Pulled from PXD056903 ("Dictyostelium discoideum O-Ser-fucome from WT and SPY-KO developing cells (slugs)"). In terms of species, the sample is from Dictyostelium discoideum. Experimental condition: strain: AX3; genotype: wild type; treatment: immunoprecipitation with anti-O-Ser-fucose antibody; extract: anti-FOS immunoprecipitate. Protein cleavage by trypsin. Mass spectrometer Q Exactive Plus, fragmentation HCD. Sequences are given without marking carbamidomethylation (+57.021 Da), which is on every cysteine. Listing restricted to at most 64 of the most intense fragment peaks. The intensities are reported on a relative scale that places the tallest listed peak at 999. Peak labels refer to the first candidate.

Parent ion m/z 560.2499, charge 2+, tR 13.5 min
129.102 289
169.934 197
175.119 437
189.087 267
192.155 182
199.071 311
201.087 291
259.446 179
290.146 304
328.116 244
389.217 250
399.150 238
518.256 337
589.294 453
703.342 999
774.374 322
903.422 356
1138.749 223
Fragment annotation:
ion	m/z
y1	175.119
a2	189.087
b2-H2O	199.071
int EA	201.087
y2	290.146
b3-H2O	328.116
y3	389.217
b4-H2O	399.150
y4	518.256
y5	589.294
y6	703.342
y7	774.374
y8	903.422
Sequence: ESEANAEVDR
Estimated confidence: almost certain
Modified residues: none
Molecular formula: C43H70N14O21
Calculated monoisotopic mass: 1118.4840 Da
Precursor mass error: +1.1 ppm
Bond coverage: 8 of 9
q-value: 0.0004
Source protein: Heat shock 70 kDa protein, mitochondrial (mhsp70, Q8I0H7)
Neutral mass: 1118.485 Da